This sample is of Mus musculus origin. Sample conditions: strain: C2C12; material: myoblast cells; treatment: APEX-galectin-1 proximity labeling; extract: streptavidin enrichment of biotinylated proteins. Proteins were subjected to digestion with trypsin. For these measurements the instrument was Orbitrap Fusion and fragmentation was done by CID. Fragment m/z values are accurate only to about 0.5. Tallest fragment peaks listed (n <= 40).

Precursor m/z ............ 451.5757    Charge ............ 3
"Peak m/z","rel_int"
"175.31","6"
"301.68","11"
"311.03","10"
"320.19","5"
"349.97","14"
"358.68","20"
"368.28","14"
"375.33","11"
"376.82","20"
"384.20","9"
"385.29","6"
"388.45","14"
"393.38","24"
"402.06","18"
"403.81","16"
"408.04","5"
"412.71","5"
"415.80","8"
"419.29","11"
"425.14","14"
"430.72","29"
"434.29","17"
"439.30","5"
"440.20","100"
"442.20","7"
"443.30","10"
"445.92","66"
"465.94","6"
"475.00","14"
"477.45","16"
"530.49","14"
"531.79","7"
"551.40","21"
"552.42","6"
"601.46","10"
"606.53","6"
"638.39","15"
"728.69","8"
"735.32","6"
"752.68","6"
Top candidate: K(+229.16)GDANSYNVR 65%
Observed mass: 1351.705 Da
Peak identities: y1 at 175.31 | b5(2+) at 358.68 | y6(2+) at 376.82 | y3 at 388.45 | b6(2+) at 402.06 | p-H2O(3+) at 445.92 | b3 at 530.49 | y4 at 551.40 | y4 iso1 at 552.42 | b4 at 601.46 | y5 at 638.39